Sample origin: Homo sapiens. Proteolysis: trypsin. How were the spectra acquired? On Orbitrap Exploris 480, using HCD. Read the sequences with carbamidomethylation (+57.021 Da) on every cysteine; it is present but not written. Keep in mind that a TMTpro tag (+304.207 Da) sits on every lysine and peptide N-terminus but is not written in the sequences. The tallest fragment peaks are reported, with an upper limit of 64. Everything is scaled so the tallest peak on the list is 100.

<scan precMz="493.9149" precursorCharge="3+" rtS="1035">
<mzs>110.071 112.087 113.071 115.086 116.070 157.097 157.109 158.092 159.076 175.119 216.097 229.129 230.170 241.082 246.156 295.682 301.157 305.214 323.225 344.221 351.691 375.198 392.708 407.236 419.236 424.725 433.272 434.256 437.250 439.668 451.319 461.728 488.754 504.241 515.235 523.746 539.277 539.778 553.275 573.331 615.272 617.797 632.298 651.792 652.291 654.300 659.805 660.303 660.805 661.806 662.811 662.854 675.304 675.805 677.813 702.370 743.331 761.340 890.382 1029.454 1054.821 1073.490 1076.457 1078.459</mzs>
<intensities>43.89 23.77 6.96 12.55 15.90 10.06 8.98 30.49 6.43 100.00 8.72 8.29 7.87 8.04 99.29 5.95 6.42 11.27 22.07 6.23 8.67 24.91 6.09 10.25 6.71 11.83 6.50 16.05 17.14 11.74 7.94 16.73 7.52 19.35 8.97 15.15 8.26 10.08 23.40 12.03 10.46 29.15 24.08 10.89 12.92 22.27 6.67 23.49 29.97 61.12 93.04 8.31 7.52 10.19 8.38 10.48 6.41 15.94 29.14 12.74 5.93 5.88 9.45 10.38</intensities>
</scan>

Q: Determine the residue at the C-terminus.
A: That is arginine (R).

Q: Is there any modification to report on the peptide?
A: Yep: deamidation on Q3.

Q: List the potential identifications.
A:
  ERQ(deam)EQEEAR, 99%

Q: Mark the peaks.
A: 175.119 y1 | 246.156 y2 | 158.092 y1-17 | 617.797 b7(2+) | 890.382 y7 | 375.198 y3 | 632.298 y5 | 112.087 imm(R-17) | 553.275 b6(2+) | 504.241 y4 | 434.256 b1 | 761.340 y6 | 523.746 y8(2+) | 1029.454 y8-17 | 573.331 b2-17 | 424.725 b4(2+) | 305.214 intact tag | 702.370 b3-17 | 615.272 y5-17 | 157.109 y1-18 | 515.235 y8-17(2+) | 351.691 b3-17(2+) | 229.129 y2-17 | 488.754 b5(2+) | 743.331 y6-18 | 295.682 b2(2+)

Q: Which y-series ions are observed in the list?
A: y1, y2, y3, y4, y5, y6, y7 and y8.

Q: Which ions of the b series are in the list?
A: b1, b2, b4, b5, b6 and b7.

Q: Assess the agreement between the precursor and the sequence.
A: Taking 493.9168 as the calculated m/z, the error equals -3.9 ppm.

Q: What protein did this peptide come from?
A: Src substrate cortactin (CTTN, Q14247), residues 380 to 388.